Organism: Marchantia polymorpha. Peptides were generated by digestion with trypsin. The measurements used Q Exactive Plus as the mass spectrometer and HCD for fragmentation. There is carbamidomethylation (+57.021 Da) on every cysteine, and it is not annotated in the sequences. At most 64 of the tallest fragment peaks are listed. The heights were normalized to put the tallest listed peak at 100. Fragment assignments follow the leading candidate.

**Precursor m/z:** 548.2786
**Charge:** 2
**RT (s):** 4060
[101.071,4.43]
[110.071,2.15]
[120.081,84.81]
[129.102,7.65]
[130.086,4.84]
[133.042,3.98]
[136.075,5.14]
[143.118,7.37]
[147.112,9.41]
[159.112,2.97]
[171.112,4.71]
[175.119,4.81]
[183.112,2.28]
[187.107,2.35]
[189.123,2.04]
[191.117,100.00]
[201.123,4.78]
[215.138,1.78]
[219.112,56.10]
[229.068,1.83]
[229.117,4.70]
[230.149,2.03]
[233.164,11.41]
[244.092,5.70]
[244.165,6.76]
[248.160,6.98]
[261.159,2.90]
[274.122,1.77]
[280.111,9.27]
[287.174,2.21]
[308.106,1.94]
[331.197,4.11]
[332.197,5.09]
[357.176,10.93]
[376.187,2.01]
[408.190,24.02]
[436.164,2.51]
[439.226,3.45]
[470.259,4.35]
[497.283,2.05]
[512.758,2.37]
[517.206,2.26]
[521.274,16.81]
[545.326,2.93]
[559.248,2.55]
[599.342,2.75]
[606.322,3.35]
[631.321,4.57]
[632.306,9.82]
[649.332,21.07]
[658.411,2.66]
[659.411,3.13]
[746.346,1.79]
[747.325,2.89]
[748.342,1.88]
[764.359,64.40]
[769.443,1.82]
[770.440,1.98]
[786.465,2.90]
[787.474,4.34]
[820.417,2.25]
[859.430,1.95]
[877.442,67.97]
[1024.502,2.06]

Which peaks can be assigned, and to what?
{"y(1)": 147.112, "y(2)": 248.160, "y(3)": 408.190, "y(4)": 521.274, "y(5)": 649.332, "y(6)": 764.359, "y(7)": 877.442, "y(7)²⁺": 439.226, "y(8)": 1024.502, "y(8)²⁺": 512.758, "b(2)": 219.112, "b(3)": 332.197, "y(1)-H2O": 129.102, "y(1)-NH3": 130.086, "y(2)-H2O": 230.149, "y(5)-H2O": 631.321, "y(5)-NH3": 632.306, "y(6)-H2O": 746.346, "y(6)-NH3": 747.325, "y(7)-H2O": 859.430, "a(2)": 191.117, "LD-CO internal": 201.123, "LD internal": 229.117, "FL-CO internal": 233.164, "DQ internal": 244.092, "FL internal": 261.159, "LC internal": 274.122, "LDQ internal": 357.176, "FLD internal": 376.187, "LDQL internal": 470.259, "DQLC internal": 517.206, "Q immonium": 101.071, "F immonium": 120.081, "C(cam) immonium": 133.042}

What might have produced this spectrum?
AFLDQLCTK
How sure: 99%